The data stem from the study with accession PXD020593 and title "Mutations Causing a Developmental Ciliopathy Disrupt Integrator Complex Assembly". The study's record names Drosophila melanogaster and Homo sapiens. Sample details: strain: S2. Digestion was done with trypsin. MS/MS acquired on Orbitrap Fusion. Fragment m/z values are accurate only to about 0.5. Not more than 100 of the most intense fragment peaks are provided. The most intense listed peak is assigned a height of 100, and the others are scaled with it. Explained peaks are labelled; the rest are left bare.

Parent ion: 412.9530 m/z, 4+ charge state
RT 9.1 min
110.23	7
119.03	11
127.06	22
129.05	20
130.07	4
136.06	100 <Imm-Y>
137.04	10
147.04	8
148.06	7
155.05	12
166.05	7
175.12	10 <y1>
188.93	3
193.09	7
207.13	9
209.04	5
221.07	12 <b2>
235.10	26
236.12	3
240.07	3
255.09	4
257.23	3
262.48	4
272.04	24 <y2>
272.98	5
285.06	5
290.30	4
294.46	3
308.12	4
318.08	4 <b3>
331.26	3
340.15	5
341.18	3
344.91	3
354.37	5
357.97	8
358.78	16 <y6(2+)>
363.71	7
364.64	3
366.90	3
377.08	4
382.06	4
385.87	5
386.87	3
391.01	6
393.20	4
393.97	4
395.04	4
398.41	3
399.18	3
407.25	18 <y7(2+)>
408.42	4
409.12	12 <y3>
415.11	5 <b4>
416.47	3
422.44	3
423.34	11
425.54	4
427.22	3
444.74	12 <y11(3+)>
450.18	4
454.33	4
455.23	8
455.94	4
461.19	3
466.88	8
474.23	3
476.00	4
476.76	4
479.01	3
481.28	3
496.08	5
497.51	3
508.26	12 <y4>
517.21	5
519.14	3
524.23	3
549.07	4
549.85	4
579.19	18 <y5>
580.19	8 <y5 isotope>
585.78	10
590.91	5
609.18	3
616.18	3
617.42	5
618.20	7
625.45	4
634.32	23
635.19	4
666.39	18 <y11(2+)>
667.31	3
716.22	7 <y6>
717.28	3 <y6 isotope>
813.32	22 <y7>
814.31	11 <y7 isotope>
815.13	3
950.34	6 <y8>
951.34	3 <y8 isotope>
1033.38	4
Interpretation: YGPPHM[+15.9949]HPHAVHPR
Reliability: 0.99
Alternative assignments: nothing close
Theoretical neutral mass: 1647.7841 Da
Mass error: -0.7 ppm
Explained intensity: 41%
Bonds covered: 11 of 13
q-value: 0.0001
Protein match: RNA-binding protein spenito (nito, Q7KMJ6)
Species: Drosophila melanogaster
Residues whose order the peaks leave open: Y1-G2, H5-M6